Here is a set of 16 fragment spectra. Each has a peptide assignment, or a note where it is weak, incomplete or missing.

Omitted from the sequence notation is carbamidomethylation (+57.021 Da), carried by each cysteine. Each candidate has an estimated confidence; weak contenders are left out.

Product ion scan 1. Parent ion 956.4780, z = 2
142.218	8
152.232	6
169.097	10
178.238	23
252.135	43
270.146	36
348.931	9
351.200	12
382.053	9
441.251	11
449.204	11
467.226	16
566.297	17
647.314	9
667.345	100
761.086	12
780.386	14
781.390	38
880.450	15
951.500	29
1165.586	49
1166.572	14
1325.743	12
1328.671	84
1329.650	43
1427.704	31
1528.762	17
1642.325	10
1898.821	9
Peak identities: y3 +FFK (441.251) | y5 +PE (667.345) | y6 +N (781.390) | y7 +V (880.450) | y8 +A (951.500) | y10 +DV (1165.586) | y11 +Y (1328.671) | y12 +V (1427.704) | y13 +T (1528.762) | b6-H2O (467.226) | b7-H2O (566.297) | int. AP (169.097) | int. PAT-H2O (252.135) | int. PAT (270.146) | int. YDVA (449.204)
Ranking:
* SGAPATVYDVAVNPEFFK - 0.99
Calculated monoisotopic mass: 1910.9414 Da | Species: Trichoplusia ni

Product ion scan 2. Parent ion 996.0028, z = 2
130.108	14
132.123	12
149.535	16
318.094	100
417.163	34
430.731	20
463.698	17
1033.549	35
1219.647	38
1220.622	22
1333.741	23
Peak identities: y10 (1033.549) | y11 +W (1219.647) | b3 +SDD (318.094) | b4 +V (417.163)
Ranking:
* SDDVIELWTSVISDNVAK - 0.60

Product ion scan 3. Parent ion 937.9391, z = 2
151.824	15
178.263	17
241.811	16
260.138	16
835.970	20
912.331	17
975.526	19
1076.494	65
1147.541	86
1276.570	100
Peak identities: y9 (1076.494) | y10 +A (1147.541) | y11 +E (1276.570)
Ranking:
* GLAEDIEAGAVCVNWDR - 0.60

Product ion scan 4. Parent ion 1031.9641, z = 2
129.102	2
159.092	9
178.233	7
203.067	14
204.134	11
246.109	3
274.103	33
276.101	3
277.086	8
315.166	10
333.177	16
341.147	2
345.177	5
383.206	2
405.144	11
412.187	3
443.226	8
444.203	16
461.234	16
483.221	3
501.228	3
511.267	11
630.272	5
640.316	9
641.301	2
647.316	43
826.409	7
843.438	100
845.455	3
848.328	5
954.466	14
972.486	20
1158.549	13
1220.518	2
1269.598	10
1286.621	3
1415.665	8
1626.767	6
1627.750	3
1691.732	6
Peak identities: y2 +GK (204.134) | y3 +E (333.177) | y4 +Q (461.234) | y5 +W (647.316) | y7 +PV (843.438) | y8 +E (972.486) | y9 +W (1158.549) | y10 +Q (1286.621) | y11 +E (1415.665) | b2 +SD (203.067) | b3 +A (274.103) | b6 +VGA (501.228) | y1-H2O (129.102) | y3-H2O (315.166) | y4-H2O (443.226) | y4-NH3 (444.203) | y7-NH3 (826.409) | y8-H2O (954.466) | y10-NH3 (1269.598) | y14-CH4SO (1626.767) | b5-H2O (412.187) | b6-H2O (483.221) | a3 (246.109) | int. GAM[+15.9949] (276.101) | int. M[+15.9949]E (277.086) | int. PVW (383.206) | int. M[+15.9949]EQ (405.144) | int. PVWQ (511.267) | imm W (159.092)
Ranking:
* SDAVGAM[+15.9949]EQWEPVWQEGK - 0.99
Calculated monoisotopic mass: 2061.9102 Da | Species: Trichoplusia ni

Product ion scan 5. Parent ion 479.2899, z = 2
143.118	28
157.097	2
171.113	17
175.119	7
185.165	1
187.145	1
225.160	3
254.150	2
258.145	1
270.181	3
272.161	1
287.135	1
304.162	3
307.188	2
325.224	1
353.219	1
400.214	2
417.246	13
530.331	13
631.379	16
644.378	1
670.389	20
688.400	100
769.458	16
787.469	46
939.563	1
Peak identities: y1 +R (175.119) | y2 +E (304.162) | y3 +I (417.246) | y4 +I (530.331) | y5 +T (631.379) | y6 +G (688.400) | y7 +V (787.469) | b2 +GL (171.113) | b3 +V (270.181) | y2-NH3 (287.135) | y5-H2O²⁺ (307.188) | y6-H2O (670.389) | y7-H2O (769.458) | a2 (143.118) | int. VG (157.097) | int. GTI-H2O (254.150) | int. VGT (258.145) | int. GTI (272.161)
Ranking:
* GLVGTIIER - 0.99
Calculated monoisotopic mass: 956.5655 Da

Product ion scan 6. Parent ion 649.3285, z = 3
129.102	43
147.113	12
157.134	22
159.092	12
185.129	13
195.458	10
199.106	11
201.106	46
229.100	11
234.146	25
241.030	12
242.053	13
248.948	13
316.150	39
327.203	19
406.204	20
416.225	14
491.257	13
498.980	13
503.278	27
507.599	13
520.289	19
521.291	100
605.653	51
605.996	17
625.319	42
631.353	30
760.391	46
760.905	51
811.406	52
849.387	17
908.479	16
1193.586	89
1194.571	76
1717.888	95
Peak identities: y6 (625.319) | y7 +W (811.406) | y7²⁺ (406.204) | y9²⁺ +AV (491.257) | y11 +PD (1193.586) | y14²⁺ +PTK (760.391) | y16 +PT (1717.888) | y17³⁺ +P (605.653) | b2 +MP (229.100) | a2 (201.106) | int. PTK (327.203) | imm W (159.092)
Ranking:
* MPPTPTKPDAVWGAHGQR - 0.90
Calculated monoisotopic mass: 1944.9629 Da | Species: Trichoplusia ni

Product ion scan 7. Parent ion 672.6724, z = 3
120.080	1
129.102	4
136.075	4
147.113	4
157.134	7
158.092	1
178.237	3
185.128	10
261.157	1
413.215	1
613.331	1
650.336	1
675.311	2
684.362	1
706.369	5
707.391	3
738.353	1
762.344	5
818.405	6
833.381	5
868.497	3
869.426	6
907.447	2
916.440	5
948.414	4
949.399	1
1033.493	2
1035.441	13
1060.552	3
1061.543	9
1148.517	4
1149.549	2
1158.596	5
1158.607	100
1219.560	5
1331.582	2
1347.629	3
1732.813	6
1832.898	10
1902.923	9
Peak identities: y1 +K (147.113) | y3 +HE (413.215) | y5 +FD (675.311) | y6 +S (762.344) | y7 +A (833.381) | y8 +D (948.414) | y9 +S (1035.441) | y10 +L (1148.517) | y11 +A (1219.560) | y12 +Q (1347.629) | y13²⁺ +K (738.353) | y16 +DAA (1732.813) | y17²⁺ +V (916.440) | y18 +A (1902.923) | b2 +IA (185.128) | b9 (868.497) | y1-H2O (129.102) | y17-H2O²⁺ (907.447) | a2 (157.134) | imm F (120.080)
Ranking:
* IAVDAAKQALSDASFDHEK - 0.99
Calculated monoisotopic mass: 2014.9960 Da | Species: Trichoplusia ni

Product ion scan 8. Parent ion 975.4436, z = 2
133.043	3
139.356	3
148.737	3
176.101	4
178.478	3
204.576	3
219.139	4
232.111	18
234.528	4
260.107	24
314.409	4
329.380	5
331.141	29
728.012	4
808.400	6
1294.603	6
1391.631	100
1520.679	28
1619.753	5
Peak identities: y8 (808.400) | y12 (1294.603) | y13 +P (1391.631) | y14 +E (1520.679) | y15 +V (1619.753) | b2 +CV (260.107) | b3 +A (331.141) | a1 (133.043) | a2 (232.111)
Ranking:
* CVAVEPGNEWFATGAADR - 0.90
Calculated monoisotopic mass: 1948.8738 Da

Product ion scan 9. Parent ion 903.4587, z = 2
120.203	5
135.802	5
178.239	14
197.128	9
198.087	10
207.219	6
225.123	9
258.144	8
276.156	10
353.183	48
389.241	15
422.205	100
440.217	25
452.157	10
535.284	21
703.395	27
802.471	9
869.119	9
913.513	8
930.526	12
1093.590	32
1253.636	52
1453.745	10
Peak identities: y2 +EK (276.156) | y3 +I (389.241) | y6 +NSL (703.395) | y7 +V (802.471) | y8 +Q (930.526) | y9 +Y (1093.590) | y10 +C (1253.636) | y12 +SL (1453.745) | b2 +[-17.0265]-QI (225.123) | b3 +Q (353.183) | b4 +S (440.217) | y2-H2O (258.144) | y8-NH3 (913.513) | b4-H2O (422.205) | b5-H2O (535.284) | a2 (197.128) | int. CYQ (452.157)
Ranking:
* [-17.0265]-QIQSLCYQVNSLIEK - 0.99
Calculated monoisotopic mass: 1804.9029 Da

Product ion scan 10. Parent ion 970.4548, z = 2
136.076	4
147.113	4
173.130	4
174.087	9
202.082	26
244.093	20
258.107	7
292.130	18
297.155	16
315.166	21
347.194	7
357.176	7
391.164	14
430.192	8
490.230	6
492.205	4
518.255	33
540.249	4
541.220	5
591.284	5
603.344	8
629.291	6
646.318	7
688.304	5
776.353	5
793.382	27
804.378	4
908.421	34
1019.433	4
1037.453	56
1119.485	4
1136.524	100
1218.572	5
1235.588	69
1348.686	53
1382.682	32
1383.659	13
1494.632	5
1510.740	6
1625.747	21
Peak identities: y1 +K (147.113) | y3 +AE (347.194) | y5 +GN (518.255) | y6 +Q (646.318) | y7 +F (793.382) | y8 +D (908.421) | y9 +E (1037.453) | y10 +V (1136.524) | y11 +V (1235.588) | y12 +F (1382.682) | y13 +Q (1510.740) | y14 +D (1625.747) | b2 +NS (202.082) | b3 +L (315.166) | b4 +D (430.192) | b7 +QFV (804.378) | y6-NH3 (629.291) | y7-NH3 (776.353) | y9-H2O (1019.433) | y10-NH3 (1119.485) | y11-NH3 (1218.572) | b3-H2O (297.155) | b5-H2O (540.249) | b5-NH3 (541.220) | b6-NH3 (688.304) | a2 (174.087) | int. DQ (244.093) | int. LDQ (357.176) | int. DQF (391.164) | int. DQFV (490.230)
Ranking:
* NSLDQFVVEDFQGNAEK - 0.99
Calculated monoisotopic mass: 1938.8959 Da | Species: Trichoplusia ni

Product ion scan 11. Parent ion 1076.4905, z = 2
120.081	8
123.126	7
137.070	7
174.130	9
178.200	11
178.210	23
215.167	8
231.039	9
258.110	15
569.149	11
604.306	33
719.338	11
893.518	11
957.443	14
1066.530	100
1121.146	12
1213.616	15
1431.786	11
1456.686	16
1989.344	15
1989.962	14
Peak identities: y5 (604.306) | y6 +D (719.338) | y9 +PLH (1066.530) | y10 +F (1213.616) | y12 +NE (1456.686) | b2 +EQ (258.110) | imm F (120.081)
Ranking:
* EQFYQNEFPLHDNTVDR - 0.90
Calculated monoisotopic mass: 2150.9657 Da | Species: Trichoplusia ni

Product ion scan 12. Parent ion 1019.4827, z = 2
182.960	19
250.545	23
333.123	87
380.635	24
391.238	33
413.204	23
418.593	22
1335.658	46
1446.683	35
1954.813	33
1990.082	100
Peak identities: y3 +LMK (391.238) | y13 (1335.658) | b3 +MSN (333.123) | y14-NH3 (1446.683)
Ranking:
* MSNLEQGGNTSAQTDILMK - 0.60

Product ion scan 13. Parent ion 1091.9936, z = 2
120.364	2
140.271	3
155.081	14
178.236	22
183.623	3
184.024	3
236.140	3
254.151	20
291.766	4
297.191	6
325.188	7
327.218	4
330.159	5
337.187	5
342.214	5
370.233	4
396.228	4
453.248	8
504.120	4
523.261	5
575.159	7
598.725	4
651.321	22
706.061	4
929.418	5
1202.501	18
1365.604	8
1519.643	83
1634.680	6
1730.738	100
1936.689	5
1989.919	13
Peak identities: y4 (523.261) | y5 +Q (651.321) | y7 +YD (929.418) | y10 +GTD (1202.501) | y13 +PGY (1519.643) | y15 +PN (1730.738) | b2 +GP (155.081) | b3 +V (254.151) | b4 +A (325.188) | b5 +Q (453.248) | b3-H2O (236.140) | a4 (297.191)
Ranking:
* GPVAQPNPGYGTDYDQGYQR - 0.90
Calculated monoisotopic mass: 2181.9716 Da | Species: Trichoplusia ni

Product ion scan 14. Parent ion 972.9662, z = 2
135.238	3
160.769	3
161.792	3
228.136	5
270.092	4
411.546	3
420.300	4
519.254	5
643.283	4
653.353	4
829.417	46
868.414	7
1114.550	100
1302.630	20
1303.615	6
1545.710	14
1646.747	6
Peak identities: y5 (519.254) | y9 (829.417) | y12 +PST (1114.550) | y14 +ST (1302.630) | y17 +GGE (1545.710) | y18 +T (1646.747) | b3 +VAG (228.136)
Ranking:
* VAGATGGESTPSTPGGVTEGGR - 0.90
Calculated monoisotopic mass: 1943.9185 Da | Species: Trichoplusia ni

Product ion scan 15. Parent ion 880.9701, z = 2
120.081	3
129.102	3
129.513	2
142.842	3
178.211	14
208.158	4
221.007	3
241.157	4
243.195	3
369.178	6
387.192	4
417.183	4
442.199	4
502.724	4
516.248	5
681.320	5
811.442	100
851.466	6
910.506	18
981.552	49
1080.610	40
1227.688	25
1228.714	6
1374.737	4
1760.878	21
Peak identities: y9 (811.442) | y10 +V (910.506) | y11 +A (981.552) | y12 +V (1080.610) | y13 +F (1227.688) | y14 +F (1374.737) | b4 (387.192) | b6 +FF (681.320) | b4-H2O (369.178) | b5-H2O (516.248) | imm F (120.081)
Ranking:
* DAVTFFVAVPGVAGSPAR - 0.90
Calculated monoisotopic mass: 1759.9257 Da

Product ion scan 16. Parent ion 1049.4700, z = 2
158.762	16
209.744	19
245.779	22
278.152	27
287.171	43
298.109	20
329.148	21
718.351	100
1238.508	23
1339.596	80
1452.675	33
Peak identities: y6 (718.351) | y10 (1238.508) | y11 +T (1339.596) | y12 +L (1452.675)
Ranking:
* EWGTTALTFEEDPEPYGR - 0.60

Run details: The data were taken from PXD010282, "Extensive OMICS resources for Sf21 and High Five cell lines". Species listed for the study: Spodoptera frugiperda and Trichoplusia ni. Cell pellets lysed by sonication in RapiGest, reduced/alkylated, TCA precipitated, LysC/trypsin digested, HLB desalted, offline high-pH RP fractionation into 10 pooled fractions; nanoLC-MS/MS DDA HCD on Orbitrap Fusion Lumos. Digestion of the proteins employed trypsin. Charge deconvolution was applied to those fragments whose charge was readable.